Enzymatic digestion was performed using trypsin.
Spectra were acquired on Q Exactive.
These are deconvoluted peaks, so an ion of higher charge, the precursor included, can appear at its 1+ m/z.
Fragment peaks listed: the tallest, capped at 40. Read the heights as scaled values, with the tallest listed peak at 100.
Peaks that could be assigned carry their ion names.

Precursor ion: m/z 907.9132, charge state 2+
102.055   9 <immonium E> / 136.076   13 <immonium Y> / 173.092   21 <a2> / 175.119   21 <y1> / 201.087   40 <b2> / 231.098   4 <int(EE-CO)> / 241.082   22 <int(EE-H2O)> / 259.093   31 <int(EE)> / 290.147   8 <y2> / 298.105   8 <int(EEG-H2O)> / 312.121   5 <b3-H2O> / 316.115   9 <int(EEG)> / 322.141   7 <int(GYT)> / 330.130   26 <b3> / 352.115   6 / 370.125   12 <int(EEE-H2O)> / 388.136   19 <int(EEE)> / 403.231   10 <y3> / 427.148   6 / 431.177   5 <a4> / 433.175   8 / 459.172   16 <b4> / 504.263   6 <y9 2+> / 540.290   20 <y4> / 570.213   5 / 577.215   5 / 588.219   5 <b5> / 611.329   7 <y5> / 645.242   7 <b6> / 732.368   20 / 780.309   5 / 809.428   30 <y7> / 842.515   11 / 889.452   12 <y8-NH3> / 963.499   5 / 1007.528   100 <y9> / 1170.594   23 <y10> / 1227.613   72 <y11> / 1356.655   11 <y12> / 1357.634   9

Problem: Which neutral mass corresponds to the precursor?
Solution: Multiplying (m/z − 1.00728) by 2 gives a neutral mass of 1813.812 Da.

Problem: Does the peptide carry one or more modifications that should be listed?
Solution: The answer is no.

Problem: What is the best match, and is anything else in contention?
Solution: AEEEEGYTPPTAHLDR
How sure: confident